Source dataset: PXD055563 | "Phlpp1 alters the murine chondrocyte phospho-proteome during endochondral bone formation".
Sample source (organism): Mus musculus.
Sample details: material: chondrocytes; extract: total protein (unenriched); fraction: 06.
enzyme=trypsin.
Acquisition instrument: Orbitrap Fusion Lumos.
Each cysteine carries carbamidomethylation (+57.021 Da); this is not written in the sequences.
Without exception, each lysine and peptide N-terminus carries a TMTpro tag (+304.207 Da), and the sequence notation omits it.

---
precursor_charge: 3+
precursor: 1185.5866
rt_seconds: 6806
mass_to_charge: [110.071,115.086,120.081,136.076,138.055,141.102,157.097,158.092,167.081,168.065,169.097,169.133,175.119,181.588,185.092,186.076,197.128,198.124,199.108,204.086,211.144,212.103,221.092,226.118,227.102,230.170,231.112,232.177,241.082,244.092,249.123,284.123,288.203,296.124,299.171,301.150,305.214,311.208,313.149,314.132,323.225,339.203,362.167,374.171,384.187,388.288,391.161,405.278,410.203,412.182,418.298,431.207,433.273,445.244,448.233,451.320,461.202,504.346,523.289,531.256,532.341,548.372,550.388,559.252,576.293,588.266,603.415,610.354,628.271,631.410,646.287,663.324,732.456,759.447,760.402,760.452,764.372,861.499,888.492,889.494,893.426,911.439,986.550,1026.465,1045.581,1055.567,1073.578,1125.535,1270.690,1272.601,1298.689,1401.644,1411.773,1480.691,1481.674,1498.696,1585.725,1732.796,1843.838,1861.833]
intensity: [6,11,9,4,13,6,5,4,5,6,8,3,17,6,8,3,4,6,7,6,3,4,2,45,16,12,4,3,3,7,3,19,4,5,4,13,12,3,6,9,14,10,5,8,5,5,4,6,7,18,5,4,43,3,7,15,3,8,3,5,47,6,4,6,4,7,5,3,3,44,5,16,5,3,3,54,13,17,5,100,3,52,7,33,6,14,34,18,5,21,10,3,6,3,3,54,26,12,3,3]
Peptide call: QVVEEPSPQLPADQFSPEFVDFTSQCLR
Confidence: 0.99
Modifications: only the fixed ones
Formula: C152[13C]7H241N37[15N]2O51S
Monoisotopic mass: 3553.7360 Da
Mass error: +0.6 ppm
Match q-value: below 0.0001
Protein match: Dual specificity mitogen-activated protein kinase kinase 3 (Map2k3, O09110)
Protein's organism: Mus musculus
Residues the ladder does not order: P8-Q9, P11-Q14
Labelled peaks:
ion	m/z
y1	175.119
y2	288.203
y3	448.233
y4	576.293
y5	663.324
y6	764.372
y7	911.439
y8	1026.465
y9	1125.535
y10	1272.601
y11	1401.644
y12	1498.696
y13	1585.725
y14	1732.796
b1	433.273
b2	532.341
b3	631.410
b4	760.452
b5	889.494
b6	986.550
b7	1073.578
b9	1298.689
b10	1411.773
y1-NH3	158.092
y3-NH3	431.207
y7-H2O	893.426
y12-H2O	1480.691
y12-NH3	1481.674
y15-NH3	1843.838
b7-H2O	1055.567
a1	405.278
a2	504.346
a3	603.415
a4	732.456
a5	861.499
a7	1045.581
a9	1270.690
int. PA-CO	141.102
int. PS-CO	157.097
int. PS-H2O	167.081
int. PA	169.097
int. PS	185.092
int. PQ-CO	198.124
int. EP-CO	199.108
int. LP	211.144
int. PQ	226.118
int. EP	227.102
int. FT-H2O	231.112
int. DQ	244.092
int. FT	249.123
int. PAD	284.123
int. EPS-H2O	296.124
int. SPQ	313.149
int. EPS	314.132
int. PQL	339.203
int. PEF	374.171
int. DQF	391.161
int. PSPQ	410.203
int. PADQ	412.182
int. FSPE	461.202
int. PSPQL	523.289
int. PADQF	559.252
int. PEFVD	588.266
int. PADQFS	646.287
imm F	120.081
whole tag	305.214